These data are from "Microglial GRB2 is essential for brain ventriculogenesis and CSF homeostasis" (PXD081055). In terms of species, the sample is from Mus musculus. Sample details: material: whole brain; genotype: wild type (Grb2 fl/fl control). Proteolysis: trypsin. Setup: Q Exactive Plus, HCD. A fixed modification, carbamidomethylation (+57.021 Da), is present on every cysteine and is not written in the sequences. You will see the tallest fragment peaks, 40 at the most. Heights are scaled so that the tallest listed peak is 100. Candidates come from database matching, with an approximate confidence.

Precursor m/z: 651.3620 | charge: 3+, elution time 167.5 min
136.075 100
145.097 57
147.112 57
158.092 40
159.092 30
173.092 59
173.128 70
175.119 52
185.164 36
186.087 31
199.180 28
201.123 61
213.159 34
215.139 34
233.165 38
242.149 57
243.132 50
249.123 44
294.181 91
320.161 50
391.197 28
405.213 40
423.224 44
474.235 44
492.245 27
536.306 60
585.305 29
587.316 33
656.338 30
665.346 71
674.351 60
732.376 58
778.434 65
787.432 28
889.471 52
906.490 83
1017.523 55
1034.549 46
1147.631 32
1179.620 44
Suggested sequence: TATFAISILQQLEIEFK (confidence 0.98)
PTMs: none; Calculated mass: 1951.0666 Da; Precursor error: -1.3 ppm; Explained intensity: 72%; Backbone bonds with an ion: 11 of 16; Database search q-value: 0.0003; Protein: Eukaryotic initiation factor 4A-II (Eif4a2, P10630); Location: 84-100; Protein's organism: Mus musculus; Measured neutral mass: 1951.064 Da
Annotation:
m/z 145.097: a2
m/z 147.112: y1
m/z 173.092: b2
m/z 173.128: internal IS-CO
m/z 201.123: internal IS
m/z 215.139: internal LE-CO
m/z 242.149: internal LQ
m/z 243.132: internal LE
m/z 249.123: internal TF
m/z 294.181: y2
m/z 320.161: internal ATF
m/z 391.197: internal ATFA
m/z 405.213: y3-H2O
m/z 423.224: y3
m/z 474.235: b5-H2O
m/z 492.245: b5
m/z 536.306: y4
m/z 587.316: b6-H2O
m/z 665.346: y5
m/z 674.351: b7-H2O
m/z 778.434: y6
m/z 787.432: b8-H2O
m/z 889.471: y7-NH3
m/z 906.490: y7
m/z 1017.523: y8-NH3
m/z 1034.549: y8
m/z 1147.631: y9